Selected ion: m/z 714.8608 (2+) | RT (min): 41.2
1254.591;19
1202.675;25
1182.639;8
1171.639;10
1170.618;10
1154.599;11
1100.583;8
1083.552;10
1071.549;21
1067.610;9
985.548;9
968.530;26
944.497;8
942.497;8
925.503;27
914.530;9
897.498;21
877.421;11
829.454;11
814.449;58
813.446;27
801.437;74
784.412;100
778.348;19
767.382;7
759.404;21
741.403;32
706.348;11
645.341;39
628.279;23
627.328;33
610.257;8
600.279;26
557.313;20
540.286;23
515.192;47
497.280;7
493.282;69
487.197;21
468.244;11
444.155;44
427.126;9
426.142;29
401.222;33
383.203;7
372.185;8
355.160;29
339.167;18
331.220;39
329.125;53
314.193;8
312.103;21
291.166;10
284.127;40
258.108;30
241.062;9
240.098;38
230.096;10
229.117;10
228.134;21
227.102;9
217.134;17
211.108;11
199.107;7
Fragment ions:
m/z 331.22: y2+ +RR
m/z 557.31: y4+ +PE
m/z 801.44: y6+ +PF
m/z 401.22: y6++
m/z 914.53: y7+ +L
m/z 985.55: y8+ +A
m/z 493.28: y8++
m/z 1100.58: y9+ +D
m/z 329.13: b3+ +C(cam)PA
m/z 444.16: b4+ +D
m/z 515.19: b5+ +A
m/z 628.28: b6+ +L
m/z 1254.59: b11+
m/z 314.19: y2-NH3+
m/z 540.29: y4-NH3+
m/z 784.41: y6-NH3+
m/z 897.50: y7-NH3+
m/z 968.53: y8-NH3+
m/z 1083.55: y9-NH3+
m/z 1154.60: y10-NH3+
m/z 426.14: b4-H2O+
m/z 230.10: a2+
m/z 487.20: a5+
m/z 600.28: a6+
m/z 706.35: precursor-NH3++
m/z 199.11: internal PE-CO
m/z 227.10: internal PE
m/z 258.11: internal ADA
m/z 355.16: internal PADA
m/z 383.20: internal PER
m/z 468.24: internal PADAL
m/z 627.33: internal PFPER
Top hit: C(cam)PADALPFPERR, 0.99
Mods: carbamidomethylation on C1 | Mass error: +6.3 ppm | Cleavages seen: 7 of 11 | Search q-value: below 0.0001 | Organism: Leishmania mexicana

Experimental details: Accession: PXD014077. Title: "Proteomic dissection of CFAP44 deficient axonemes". Organism: Leishmania mexicana MHOM/GT/2001/U1103. Conditions of this sample: strain: MHOM/GT/2001/U1103 Cas9 T7; material: flagellar skeletons (axonemes) of promastigotes; genotype: parental (Cas9 T7); extract: detergent- and salt-insoluble flagellar skeleton fraction. The digesting enzyme was trypsin. Peptides were fragmented with HCD and the spectra were recorded on Q Exactive.